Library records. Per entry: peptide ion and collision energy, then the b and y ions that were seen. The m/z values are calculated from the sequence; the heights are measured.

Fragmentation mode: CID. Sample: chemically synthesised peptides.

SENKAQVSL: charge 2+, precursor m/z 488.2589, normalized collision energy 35
217.082,0.200 b2
219.134,0.600 y2
318.202,0.200 y3
329.661,0.010 b6 2+
331.125,0.030 b3
379.196,0.120 b7 2+
380.222,0.030 y7 2+
422.712,0.590 b8 2+
444.743,0.110 y8 2+
446.261,0.100 y4
459.220,0.110 b4
517.298,0.080 y5
530.257,0.070 b5
645.393,0.070 y6
658.315,0.370 b6
757.384,1.000 b7
759.436,0.550 y7
844.416,0.170 b8

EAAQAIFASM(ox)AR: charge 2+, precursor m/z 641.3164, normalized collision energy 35
246.156,0.060 y2
272.124,0.020 b3
393.191,0.110 y3
400.183,0.040 b4
471.220,0.110 b5
480.223,0.300 y4
505.758,0.050 y9 2+
541.277,0.110 y10 2+
551.261,0.340 y5
584.304,0.250 b6
698.329,1.000 y6
731.372,0.110 b7
802.409,0.150 b8
811.413,0.400 y7
882.450,0.260 y8
889.441,0.060 b9
1010.509,0.050 y9
1036.477,0.070 b10
1081.546,0.020 y10
1107.514,0.040 b11

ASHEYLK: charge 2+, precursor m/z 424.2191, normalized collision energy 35
147.113,0.070 y1
159.076,0.020 b2
260.197,0.060 y2
296.135,0.040 b3
345.184,1.000 y5 2+
388.701,0.320 y6 2+
552.303,0.140 y4
588.241,0.050 b5
689.362,0.120 y5
701.325,0.150 b6
776.394,0.010 y6

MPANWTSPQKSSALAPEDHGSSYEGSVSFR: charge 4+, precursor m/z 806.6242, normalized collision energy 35
298.164,0.020 y5 2+
300.138,0.030 b3
326.674,0.020 y6 2+
409.219,0.070 y3
414.181,0.050 b4
438.202,0.020 y12 3+
472.727,0.020 y8 2+
476.544,0.020 y13 3+
508.288,0.050 y4
516.243,0.020 y9 2+
519.559,0.020 y14 3+
551.909,0.070 y15 3+
559.759,0.020 y10 2+
571.277,0.040 b10 2+
575.589,0.030 y16 3+
588.270,0.030 y11 2+
595.320,0.040 y5
600.260,0.100 b5
613.283,0.040 y17 3+
614.793,0.070 b11 2+
636.962,0.050 y18 3+
652.341,0.160 y6
656.799,0.180 y12 2+
658.309,0.110 b12 2+
665.973,0.050 y19 3+
683.655,0.160 b19 3+
693.827,0.110 b13 2+
694.984,0.050 y20 3+
701.308,0.120 b6
702.662,0.130 b20 3+
714.313,0.260 y13 2+
731.672,0.160 b21 3+
737.682,0.160 y21 3+
750.369,0.690 b14 2+
760.683,0.140 b22 3+
778.834,0.140 y14 2+
780.368,0.140 y22 3+
781.384,0.150 y7
785.888,0.280 b15 2+
788.340,0.420 b7
812.719,0.030 y23 3+
815.038,0.030 b23 3+
827.361,0.900 y15 2+
834.414,0.040 b16 2+
841.730,0.290 y24 3+
858.052,0.070 b24 3+
862.879,0.500 y16 2+
875.412,0.340 y25 3+
877.059,0.070 b25 3+
885.392,0.060 b8
898.935,0.060 b17 2+
906.070,0.040 b26 3+
919.421,0.540 y17 2+
937.439,0.280 y26 3+
939.092,0.100 b27 3+
944.447,0.170 y8
954.940,0.320 y18 2+
956.449,0.150 b18 2+
968.103,0.040 b28 3+
975.453,0.380 y27 3+
998.456,0.420 y19 2+
1013.451,0.120 b9
1017.126,0.070 b29 3+
1024.978,0.110 b19 2+
1031.479,1.000 y9
1041.972,0.630 y20 2+
1053.489,0.030 b20 2+
1097.005,0.100 b21 2+
1106.019,0.070 y21 2+
1118.511,0.100 y10
1140.521,0.030 b22 2+
1141.546,0.070 b10
1175.533,0.110 y11
1218.575,0.040 y23 2+
1222.053,0.010 b23 2+
1228.578,0.030 b11
1262.091,0.010 y24 2+
1312.592,0.060 y12
1451.651,0.010 b28 2+
1499.731,0.010 b14
1570.768,0.020 b15
1653.714,0.020 y15

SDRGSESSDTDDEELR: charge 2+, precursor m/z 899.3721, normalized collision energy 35
288.203,0.320 y2
359.167,0.010 b3
417.246,0.100 y3
503.221,0.030 b5
511.705,0.030 b10 2+
540.228,0.020 y9 2+
546.288,0.670 y4
569.218,0.010 b11 2+
583.744,0.010 y10 2+
626.732,0.030 b12 2+
632.263,0.200 b6
648.265,0.020 y11 2+
661.315,0.750 y5
691.781,0.010 y12 2+
719.295,0.090 b7
755.774,0.110 b14 2+
776.342,0.090 y6
798.343,0.830 y14 2+
806.328,0.190 b8
812.316,0.020 b15 2+
877.390,0.930 y7
921.354,1.000 b9
992.417,0.060 y8
1022.402,0.010 b10
1079.449,0.090 y9
1137.429,0.500 b11
1166.481,0.380 y10
1252.456,0.570 b12
1381.499,0.140 b13
1382.555,0.050 y12
1439.577,0.110 y13
1510.541,0.310 b14
1595.678,0.020 y14
1623.625,0.010 b15

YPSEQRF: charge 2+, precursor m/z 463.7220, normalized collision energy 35
166.086,0.030 y1
261.123,0.230 b2
322.187,0.020 y2
333.664,0.040 y5 2+
348.155,0.020 b3
381.182,0.100 b6 2+
382.190,1.000 y6 2+
450.246,0.150 y3
477.198,0.030 b4
579.289,0.060 y4
666.321,0.510 y5
761.358,0.010 b6
763.373,0.130 y6